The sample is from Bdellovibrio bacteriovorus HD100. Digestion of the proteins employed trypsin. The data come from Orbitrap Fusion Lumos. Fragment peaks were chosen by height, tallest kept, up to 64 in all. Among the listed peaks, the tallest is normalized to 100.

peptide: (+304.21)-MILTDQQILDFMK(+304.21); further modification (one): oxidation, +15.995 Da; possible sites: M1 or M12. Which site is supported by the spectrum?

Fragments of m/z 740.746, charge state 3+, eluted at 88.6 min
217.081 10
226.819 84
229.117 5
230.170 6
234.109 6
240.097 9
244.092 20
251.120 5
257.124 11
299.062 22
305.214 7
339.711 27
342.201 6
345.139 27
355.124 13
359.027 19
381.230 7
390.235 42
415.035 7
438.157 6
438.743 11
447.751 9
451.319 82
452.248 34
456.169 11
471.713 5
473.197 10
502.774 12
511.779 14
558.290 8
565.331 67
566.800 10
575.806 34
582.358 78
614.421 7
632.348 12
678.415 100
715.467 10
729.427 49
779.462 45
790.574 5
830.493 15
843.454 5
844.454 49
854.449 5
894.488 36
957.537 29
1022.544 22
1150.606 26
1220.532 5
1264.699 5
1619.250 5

The modification is placed on M1, which gives (+304.21)-M(+15.99)ILTDQQILDFMK(+304.21). When tested against b2 at 565.331, y2 at 582.358 and b3 at 678.415, the placement at M1 holds and the placement at M12 does not.

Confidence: 99%
Explained peaks: TD internal = 217.081 | LD internal = 229.117 | DQ internal = 244.092 | QQ internal = 257.124 | whole tag = 305.214 | ILD internal = 342.201 | TDQ internal = 345.139 | y1 = 451.319 | b1 = 452.248 | TDQQ internal = 473.197 | b2 = 565.331 | y2 = 582.358 | b3-CH4SO = 614.421 | b3 = 678.415 | b4-CH4SO = 715.467 | y3 = 729.427 | b4 = 779.462 | b5-CH4SO = 830.493 | y4 = 844.454 | b5 = 894.488 | y5 = 957.537 | b6 = 1022.544 | b7 = 1150.606